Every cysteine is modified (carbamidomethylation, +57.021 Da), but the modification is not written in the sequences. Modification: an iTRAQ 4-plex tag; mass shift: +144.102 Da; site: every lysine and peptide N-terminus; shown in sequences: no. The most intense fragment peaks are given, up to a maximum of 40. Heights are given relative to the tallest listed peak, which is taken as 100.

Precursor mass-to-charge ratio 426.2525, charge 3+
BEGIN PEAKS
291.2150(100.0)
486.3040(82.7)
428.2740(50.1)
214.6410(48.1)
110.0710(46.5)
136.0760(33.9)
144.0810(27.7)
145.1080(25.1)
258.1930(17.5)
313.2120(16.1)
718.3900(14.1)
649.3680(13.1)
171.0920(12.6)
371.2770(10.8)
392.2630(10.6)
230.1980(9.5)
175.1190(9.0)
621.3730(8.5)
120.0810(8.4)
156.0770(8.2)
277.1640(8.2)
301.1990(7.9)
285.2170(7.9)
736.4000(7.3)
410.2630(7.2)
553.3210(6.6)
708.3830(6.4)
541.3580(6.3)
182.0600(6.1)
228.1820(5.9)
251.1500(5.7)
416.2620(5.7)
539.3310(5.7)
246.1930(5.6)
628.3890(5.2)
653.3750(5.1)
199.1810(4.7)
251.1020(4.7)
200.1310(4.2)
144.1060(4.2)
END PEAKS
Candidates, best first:
#1 LLDYSLHK (99%)
Modifications: only the fixed ones; Molecular formula: C54[13C]6H97N13[15N]2O15; Monoisotopic mass: 1275.7431 Da; Matched intensity: 74%; Species: Mus musculus
Assignments: {"y1+": 291.2150, "b3+": 486.3040, "y2+": 428.2740, "y2++": 214.6410, "imm H": 110.0710, "imm Y": 136.0760, "intact tag": 145.1080, "b1+": 258.1930, "b5-H2O+": 718.3900, "b4+": 649.3680, "b2+": 371.2770, "a1+": 230.1980, "a4+": 621.3730, "b5+": 736.4000, "y2-H2O+": 410.2630, "y3+": 541.3580, "internal LH": 251.1500, "y4+": 628.3890, "internal YS": 251.1020}

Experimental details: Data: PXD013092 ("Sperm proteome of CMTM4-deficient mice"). This sample is of Mus musculus origin. The sample: material: sperm; itraq mix: Cmtm4 knockout and wild type. Enzymatic digestion was performed using trypsin. Acquisition was done on Q Exactive.